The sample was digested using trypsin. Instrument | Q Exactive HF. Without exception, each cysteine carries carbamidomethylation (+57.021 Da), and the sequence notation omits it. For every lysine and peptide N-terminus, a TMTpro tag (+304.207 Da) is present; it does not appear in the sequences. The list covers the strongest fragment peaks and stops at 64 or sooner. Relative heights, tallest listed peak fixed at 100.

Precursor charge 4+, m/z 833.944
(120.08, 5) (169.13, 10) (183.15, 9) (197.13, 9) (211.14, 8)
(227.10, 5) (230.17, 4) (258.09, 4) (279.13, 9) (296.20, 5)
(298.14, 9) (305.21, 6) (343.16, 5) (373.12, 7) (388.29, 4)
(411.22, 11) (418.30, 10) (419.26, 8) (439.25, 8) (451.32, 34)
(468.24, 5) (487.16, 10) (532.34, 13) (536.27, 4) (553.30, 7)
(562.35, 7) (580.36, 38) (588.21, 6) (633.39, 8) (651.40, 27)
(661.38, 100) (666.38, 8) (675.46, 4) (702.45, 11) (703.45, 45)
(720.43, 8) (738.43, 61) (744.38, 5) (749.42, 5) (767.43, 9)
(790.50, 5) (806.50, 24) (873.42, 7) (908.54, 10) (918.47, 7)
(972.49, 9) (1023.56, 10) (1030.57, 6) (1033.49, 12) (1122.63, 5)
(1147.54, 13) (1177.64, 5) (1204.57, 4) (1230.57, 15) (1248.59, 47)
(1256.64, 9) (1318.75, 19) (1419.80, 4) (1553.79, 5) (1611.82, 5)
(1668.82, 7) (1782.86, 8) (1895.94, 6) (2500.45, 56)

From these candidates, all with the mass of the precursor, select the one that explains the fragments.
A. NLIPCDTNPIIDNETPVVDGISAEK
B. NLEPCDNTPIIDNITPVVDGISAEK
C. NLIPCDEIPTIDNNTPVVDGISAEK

Option: B; peptide: NLEPCDNTPIIDNITPVVDGISAEK.

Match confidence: very high, 99%
Peak assignments: 169.13 is internal PV-CO; 183.15 is internal PI-CO; 197.13 is internal PV; 211.14 is internal PI; 227.10 is internal EP; 258.09 is internal PC; 296.20 is internal PVV; 305.21 is cleaved tag; 343.16 is internal IDN; 373.12 is internal PCD; 411.22 is internal PVVD; 419.26 is b1; 439.25 is internal PIID; 451.32 is y1; 468.24 is internal PVVDG; 487.16 is internal PCDN; 532.34 is b2; 553.30 is internal PIIDN; 562.35 is y2-H2O; 580.36 is y2; 588.21 is internal PCDNT; 633.39 is a3; 651.40 is y3; 661.38 is b3; 666.38 is internal PIIDNI; 720.43 is y4-H2O; 738.43 is y4; 908.54 is y6; 918.47 is b5; 1023.56 is y7; 1033.49 is b6; 1122.63 is y8; 1147.54 is b7; 1230.57 is b8-H2O; 1248.59 is b8; 1318.75 is y10; 1419.80 is y11; 1553.79 is b11-H2O; 1668.82 is b12-H2O; 1782.86 is b13-H2O; 1895.94 is b14-H2O